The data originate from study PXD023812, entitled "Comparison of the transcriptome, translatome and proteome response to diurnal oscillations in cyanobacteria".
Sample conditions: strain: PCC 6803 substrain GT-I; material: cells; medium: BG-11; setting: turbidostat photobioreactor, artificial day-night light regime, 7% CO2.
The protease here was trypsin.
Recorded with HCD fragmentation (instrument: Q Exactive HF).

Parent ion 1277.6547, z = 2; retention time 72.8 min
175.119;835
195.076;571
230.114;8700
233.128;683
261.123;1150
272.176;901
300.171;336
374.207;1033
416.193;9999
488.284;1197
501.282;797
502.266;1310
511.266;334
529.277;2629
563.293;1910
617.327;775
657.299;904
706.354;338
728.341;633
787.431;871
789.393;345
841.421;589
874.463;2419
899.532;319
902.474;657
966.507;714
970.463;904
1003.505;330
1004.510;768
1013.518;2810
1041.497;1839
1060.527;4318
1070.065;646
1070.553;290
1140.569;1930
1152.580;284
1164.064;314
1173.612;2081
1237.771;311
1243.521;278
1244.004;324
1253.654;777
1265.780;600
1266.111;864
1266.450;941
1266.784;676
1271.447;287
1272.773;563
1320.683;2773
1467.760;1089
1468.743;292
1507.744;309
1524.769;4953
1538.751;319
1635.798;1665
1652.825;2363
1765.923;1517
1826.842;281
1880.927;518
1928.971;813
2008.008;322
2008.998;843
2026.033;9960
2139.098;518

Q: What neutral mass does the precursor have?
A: Evaluating 2 × (m/z − 1.00728) gives 2553.295 Da.

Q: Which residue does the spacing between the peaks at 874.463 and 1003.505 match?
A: Here the gap is 129.042, a match for glutamate (E) with its residue mass of 129.043.

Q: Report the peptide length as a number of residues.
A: 22 residues.

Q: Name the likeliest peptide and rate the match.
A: TQWLPYLQGFFLGESGLENQVK (prob. 0.99)

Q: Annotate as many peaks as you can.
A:
416.193,b3
2026.033,y18
230.114,b2
1524.769,y14
1060.527,y10
1013.518,y18^2+
1320.683,y12
529.277,b4
874.463,y8
1652.825,y15
1173.612,y11
1635.798,y15-NH3
1765.923,y16
502.266,PYLQ internal
488.284,y4
261.123,PY internal
1467.760,y13
374.207,LPY internal
272.176,WL-CO internal
787.431,y7
2008.998,y18-NH3
1928.971,y17
501.282,a4
617.327,y5
1004.510,y18-H2O^2+
233.128,PY-CO internal
902.474,b7
1070.065,y19^2+
2139.098,y19
789.393,b6
706.354,PYLQGF internal
300.171,WL internal
511.266,b4-H2O
1003.505,y9
2008.008,y18-H2O
1507.744,y14-NH3

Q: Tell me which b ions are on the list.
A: b2, b3, b4, b6 and b7.

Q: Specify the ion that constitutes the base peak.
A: The identity of the m/z 416.193 peak is b3: the first 3 residues (TQW), charge 1+.

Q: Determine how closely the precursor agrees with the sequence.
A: The error is +1.8 ppm, given a calculated m/z of 1277.6525.